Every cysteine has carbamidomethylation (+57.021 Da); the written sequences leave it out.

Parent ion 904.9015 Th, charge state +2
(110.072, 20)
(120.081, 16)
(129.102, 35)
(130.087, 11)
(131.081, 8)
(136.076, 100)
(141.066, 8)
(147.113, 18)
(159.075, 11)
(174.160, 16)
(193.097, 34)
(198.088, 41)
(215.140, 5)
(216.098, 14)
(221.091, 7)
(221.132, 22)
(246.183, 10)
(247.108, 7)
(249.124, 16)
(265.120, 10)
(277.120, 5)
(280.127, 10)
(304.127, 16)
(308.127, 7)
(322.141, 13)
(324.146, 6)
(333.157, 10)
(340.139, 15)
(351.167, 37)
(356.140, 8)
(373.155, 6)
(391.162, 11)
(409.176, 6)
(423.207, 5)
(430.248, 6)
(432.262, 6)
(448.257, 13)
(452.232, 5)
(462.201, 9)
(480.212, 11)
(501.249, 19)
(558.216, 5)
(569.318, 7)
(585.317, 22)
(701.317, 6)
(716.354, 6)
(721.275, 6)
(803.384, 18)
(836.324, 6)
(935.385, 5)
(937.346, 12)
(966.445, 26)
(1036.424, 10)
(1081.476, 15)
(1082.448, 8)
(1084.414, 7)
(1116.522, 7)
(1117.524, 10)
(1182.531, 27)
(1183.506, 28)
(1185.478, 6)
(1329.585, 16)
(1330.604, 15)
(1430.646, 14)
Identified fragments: 147.11 = y1, 246.18 = y2, 448.26 = y3, 585.32 = y4, 803.38 = y6, 966.45 = y7, 1081.48 = y8, 1182.53 = y9, 1329.59 = y10, 1430.65 = y11, 159.08 = b2, 216.10 = b3, 480.21 = b5, 129.10 = y1-H2O, 130.09 = y1-NH3, 430.25 = y3-H2O, 141.07 = b2-H2O, 198.09 = b3-H2O, 462.20 = b5-H2O, 131.08 = a2, 193.10 = internal GY-CO, 221.09 = internal GY, 247.11 = internal YT-H2O, 249.12 = internal TF, 265.12 = internal YT, 308.13 = internal SGY, 322.14 = internal GYT, 340.14 = internal HW(+15.99), 356.14 = internal AM(+15.99)H, 409.18 = internal SGYT, 558.22 = internal AM(+15.99)HW(+15.99), 110.07 = Imm-H, 120.08 = Imm-F, 136.08 = Imm-Y
Peptide matches:
1) ASGYTFTDYAM(+15.99)HW(+15.99)VK | tentative, 55%
2) ASGYTFTDYAM(+15.99)H(+15.99)WVK | doubtful, 15%

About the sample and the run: The sample derives from Rattus norvegicus. Experimental condition: material: primary hippocampal neurons, immunoprecipitate; time: 10 days in vitro. Protein cleavage by trypsin. Which instrument? Q Exactive HF-X. Multiply charged fragments may be listed at their singly charged m/z, since the data were charge-deconvoluted.